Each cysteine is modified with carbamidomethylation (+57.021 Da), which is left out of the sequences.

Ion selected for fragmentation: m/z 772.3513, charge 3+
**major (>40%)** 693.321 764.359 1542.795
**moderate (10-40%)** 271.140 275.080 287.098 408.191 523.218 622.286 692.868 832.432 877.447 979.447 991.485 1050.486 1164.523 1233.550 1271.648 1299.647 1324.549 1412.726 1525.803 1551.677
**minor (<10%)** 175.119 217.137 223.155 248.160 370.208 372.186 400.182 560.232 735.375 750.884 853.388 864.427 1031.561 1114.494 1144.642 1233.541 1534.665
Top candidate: AAQVLHDEDANCNLAAVDCTK [very high]
Modified residues: only the fixed ones; Chemical formula: C93H151N29O36S2; Calculated mass: 2314.0318 Da; Precursor error: +0.1 ppm; Explained intensity: 61%; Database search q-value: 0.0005; Source protein: Thioredoxin domain-containing protein (NEMVEDRAFT_v1g242783, A7S4E7); Residues: 161-181; Species: Nematostella vectensis; Order taken from the database: A1-Q3, L5-D7, T20-K21
Interpreted peaks:
- y2, 248.160
- b3, 271.140
- internal-NC, 275.080
- b4, 370.208
- y3, 408.191
- y4, 523.218
- y5, 622.286
- y6, 693.321
- b7, 735.375
- y7, 764.359
- b8, 864.427
- y8, 877.447
- b9, 979.447
- y9, 991.485
- b10, 1050.486
- b11, 1164.523
- b12, 1324.549
- b14-17, 1534.665
- b14, 1551.677

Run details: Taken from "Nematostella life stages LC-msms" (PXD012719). The sample was taken from Nematostella vectensis. Protease used: trypsin. The mass spectrometer used for acquisition was Q Exactive. Peaks come from MaxQuant's processed lists, in which most multiply charged fragments are given as 1+.